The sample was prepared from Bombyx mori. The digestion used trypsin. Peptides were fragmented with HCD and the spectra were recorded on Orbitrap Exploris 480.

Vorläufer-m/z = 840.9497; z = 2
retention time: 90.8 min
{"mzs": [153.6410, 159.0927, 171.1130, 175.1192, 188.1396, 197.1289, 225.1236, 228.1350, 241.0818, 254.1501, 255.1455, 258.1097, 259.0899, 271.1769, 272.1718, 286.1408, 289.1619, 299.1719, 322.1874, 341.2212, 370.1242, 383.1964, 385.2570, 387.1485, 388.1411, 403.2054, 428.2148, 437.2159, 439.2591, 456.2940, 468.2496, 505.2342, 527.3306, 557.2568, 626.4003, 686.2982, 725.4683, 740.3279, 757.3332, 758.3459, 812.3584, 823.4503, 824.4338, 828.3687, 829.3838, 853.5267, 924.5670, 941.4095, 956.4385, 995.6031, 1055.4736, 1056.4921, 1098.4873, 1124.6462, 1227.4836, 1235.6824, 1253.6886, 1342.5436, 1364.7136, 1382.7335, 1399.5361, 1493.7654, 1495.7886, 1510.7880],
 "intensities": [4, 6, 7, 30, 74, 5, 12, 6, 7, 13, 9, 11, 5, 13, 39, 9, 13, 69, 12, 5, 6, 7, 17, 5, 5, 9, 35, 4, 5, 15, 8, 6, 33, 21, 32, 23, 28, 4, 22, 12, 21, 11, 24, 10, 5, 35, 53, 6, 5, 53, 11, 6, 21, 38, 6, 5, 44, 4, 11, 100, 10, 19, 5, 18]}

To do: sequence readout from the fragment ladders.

The neutral mass calculated from the precursor m/z 840.9497 and charge 2+ is 1679.885 Da.

y-ion series, C-terminus onward, starting at 19.018 (water plus a proton):
y1 175.1192: +156.1014 = R
y2 272.1718: +97.0526 = P
y3 385.2570: +113.0852 = L/I
y4 456.2940: +71.0370 = A
y5 527.3306: +71.0366 = A
y6 626.4003: +99.0697 = V
y7 725.4683: +99.0680 = V
y8 853.5267: +128.0584 = Q
y9 924.5670: +71.0403 = A
y10 995.6031: +71.0361 = A
y11 1124.6462: +129.0431 = E
y12 1253.6886: +129.0424 = E
y13 1382.7335: +129.0449 = E
y14 1510.7880: +128.0545 = Q
Last y -> MH+ (whole peptide): 170.10 = L/I with the terminal +57.02

b ions: N-terminus first, starting mass one proton (1.007):
b1 171.1130: +170.1057 = L/I with the terminal +57.02
b2 299.1719: +128.0589 = Q
b3 428.2148: +129.0429 = E
b4 557.2568: +129.0420 = E
b5 686.2982: +129.0414 = E
b6 757.3332: +71.0350 = A
b7 828.3687: +71.0355 = A
b8 956.4385: +128.0698 = Q

The peptide that matches is (+57.02)-IQEEEAAQVVAALPR, with a calculated mass of 1679.884 Da. The steps do not tell L from I, so the letters chosen there are not shown by the ladders.

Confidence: good, 90%
Peak identities:
| m/z | ion |
|---|---|
| 175.12 | y1 +R |
| 272.17 | y2 +P |
| 385.26 | y3 +L |
| 456.29 | y4 +A |
| 527.33 | y5 +A |
| 626.40 | y6 +V |
| 725.47 | y7 +V |
| 853.53 | y8 +Q |
| 924.57 | y9 +A |
| 995.60 | y10 +A |
| 1124.65 | y11 +E |
| 1253.69 | y12 +E |
| 1382.73 | y13 +E |
| 1510.79 | y14 +Q |
| 171.11 | b1 +(+57.02)-I |
| 299.17 | b2 +Q |
| 428.21 | b3 +E |
| 557.26 | b4 +E |
| 686.30 | b5 +E |
| 757.33 | b6 +A |
| 828.37 | b7 +A |
| 956.44 | b8 +Q |
| 255.15 | y2-NH3 |
| 1235.68 | y12-H2O |
| 1364.71 | y13-H2O |
| 1493.77 | y14-NH3 |
| 271.18 | a2 |
| 228.14 | int(QV) |
| 258.11 | int(QE) |
| 341.22 | int(VVAA) |
| 387.15 | int(QEE) |